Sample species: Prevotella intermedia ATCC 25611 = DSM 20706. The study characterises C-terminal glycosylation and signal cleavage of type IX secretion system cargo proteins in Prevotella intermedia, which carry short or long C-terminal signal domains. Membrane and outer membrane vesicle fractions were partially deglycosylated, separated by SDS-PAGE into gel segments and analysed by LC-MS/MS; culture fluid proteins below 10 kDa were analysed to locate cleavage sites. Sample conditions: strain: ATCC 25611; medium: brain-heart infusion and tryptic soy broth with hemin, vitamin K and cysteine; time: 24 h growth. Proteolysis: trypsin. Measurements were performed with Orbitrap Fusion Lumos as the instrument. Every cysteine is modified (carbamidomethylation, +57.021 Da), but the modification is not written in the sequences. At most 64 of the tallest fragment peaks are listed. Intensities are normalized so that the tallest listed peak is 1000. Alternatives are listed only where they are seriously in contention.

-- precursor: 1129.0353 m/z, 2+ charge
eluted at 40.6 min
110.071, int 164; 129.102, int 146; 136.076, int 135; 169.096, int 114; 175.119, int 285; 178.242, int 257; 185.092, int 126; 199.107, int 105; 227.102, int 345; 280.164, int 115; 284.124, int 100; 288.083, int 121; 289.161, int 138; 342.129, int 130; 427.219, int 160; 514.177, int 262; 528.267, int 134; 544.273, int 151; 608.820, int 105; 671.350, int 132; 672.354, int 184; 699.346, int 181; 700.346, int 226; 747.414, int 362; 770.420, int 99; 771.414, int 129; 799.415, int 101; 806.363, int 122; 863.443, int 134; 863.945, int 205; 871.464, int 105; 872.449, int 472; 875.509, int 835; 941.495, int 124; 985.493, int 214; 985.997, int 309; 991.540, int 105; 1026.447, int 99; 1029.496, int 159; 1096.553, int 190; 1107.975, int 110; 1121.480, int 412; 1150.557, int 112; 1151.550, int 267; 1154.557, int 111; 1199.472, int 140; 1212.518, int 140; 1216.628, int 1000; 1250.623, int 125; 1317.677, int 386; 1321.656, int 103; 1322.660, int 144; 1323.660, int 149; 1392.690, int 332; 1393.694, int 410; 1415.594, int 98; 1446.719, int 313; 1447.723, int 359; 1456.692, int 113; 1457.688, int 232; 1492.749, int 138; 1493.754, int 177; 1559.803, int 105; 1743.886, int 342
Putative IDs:
1. N(deam)GDPEPSIETPEDKPNFTLR (confidence 0.85)
PTMs: deamidation on N1; Formula: C97H149N25O37; Monoisotopic mass: 2256.0546 Da; Matched intensity: 51%; Precursor neutral mass: 2256.056 Da; Residues the ladder does not order: N1-D3, P4-E5, P6-S7, P11-D13, P15-L19
Labelled peaks:
- 175.119: y1
- 185.092: int. PS
- 199.107: int. TP
- 227.102: int. PE
- 288.083: b3
- 342.129: int. DPE
- 427.219: int. EPSI
- 514.177: b5
- 528.267: int. PSIET
- 608.820: y10++
- 747.414: y6
- 863.443: y15-H2O++
- 863.945: y15-H2O++ isotope
- 872.449: y15++
- 875.509: y7
- 985.493: y17++
- 985.997: y17++ isotope
- 1216.628: y10
- 1317.677: y11
- 1446.719: y12
- 1447.723: y12 isotope
- 1559.803: y13
- 1743.886: y15